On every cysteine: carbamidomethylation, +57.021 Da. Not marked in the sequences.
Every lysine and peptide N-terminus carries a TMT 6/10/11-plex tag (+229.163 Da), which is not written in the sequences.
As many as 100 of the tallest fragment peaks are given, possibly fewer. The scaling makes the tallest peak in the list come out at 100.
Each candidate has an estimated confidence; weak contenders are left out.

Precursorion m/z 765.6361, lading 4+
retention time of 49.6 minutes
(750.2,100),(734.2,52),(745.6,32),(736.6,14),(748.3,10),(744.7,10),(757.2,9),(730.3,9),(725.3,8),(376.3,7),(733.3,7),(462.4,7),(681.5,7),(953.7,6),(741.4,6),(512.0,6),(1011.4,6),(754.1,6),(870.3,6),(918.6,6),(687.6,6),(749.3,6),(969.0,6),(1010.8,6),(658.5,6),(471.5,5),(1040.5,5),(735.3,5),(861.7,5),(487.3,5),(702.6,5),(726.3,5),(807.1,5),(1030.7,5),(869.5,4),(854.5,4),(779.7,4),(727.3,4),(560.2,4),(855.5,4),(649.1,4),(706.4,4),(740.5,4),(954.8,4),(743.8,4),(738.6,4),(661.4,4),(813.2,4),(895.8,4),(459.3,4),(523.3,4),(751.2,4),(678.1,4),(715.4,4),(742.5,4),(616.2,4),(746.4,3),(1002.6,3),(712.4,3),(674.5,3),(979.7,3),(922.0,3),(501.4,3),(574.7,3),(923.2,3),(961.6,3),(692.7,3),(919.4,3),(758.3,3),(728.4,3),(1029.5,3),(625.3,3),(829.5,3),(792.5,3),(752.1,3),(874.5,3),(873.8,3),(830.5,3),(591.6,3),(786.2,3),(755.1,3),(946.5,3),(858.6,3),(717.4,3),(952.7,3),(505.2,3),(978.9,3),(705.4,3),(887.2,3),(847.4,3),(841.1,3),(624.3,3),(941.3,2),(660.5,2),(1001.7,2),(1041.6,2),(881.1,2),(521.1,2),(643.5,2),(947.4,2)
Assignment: EQPQQTVIADHSLSASHM(ox)ETTM(ox)K (0.99)
PTMs: oxidation on M18 and oxidation on M22 | Formula: C122[13C]8H213N33[15N]2O45S2 | Theoretical neutral mass: 3058.5105 Da | Mass error: +1.6 ppm | Matched intensity: 6% | Taxon: Homo sapiens | Precursor neutral mass: 3058.515 Da | Stretches of unproven order: E1-Q2, P3-Q4, Q5-V7, I8-M18, E19-T20
Fragment assignments: 376.3 [y(1) +K]; 523.3 [y(2) +M(ox)]; 624.3 [y(3) +T]; 854.5 [y(5) +ET]; 487.3 [b(2) +EQ]; 712.4 [b(4) +PQ]; 1040.5 [b(7) +QTV]; 1041.6 [b(7) 13C]

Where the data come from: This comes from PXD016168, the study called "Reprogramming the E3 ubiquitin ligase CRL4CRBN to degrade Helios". The biological source of the sample is Homo sapiens. Sample details: run type: fraction series; strain: Jurkat; material: cells; health: T-cell acute lymphoblastic leukemia cell line; time: 4 hours; tmt channels: vehicle (DMSO) x3, ALV1 1 µM, ALV2 1 µM; fraction: 7. The peptides come from proteins digested with trypsin. Which instrument and fragmentation? Orbitrap Fusion Lumos and CID. Fragments were measured at unit resolution, so match them within 0.5 m/z.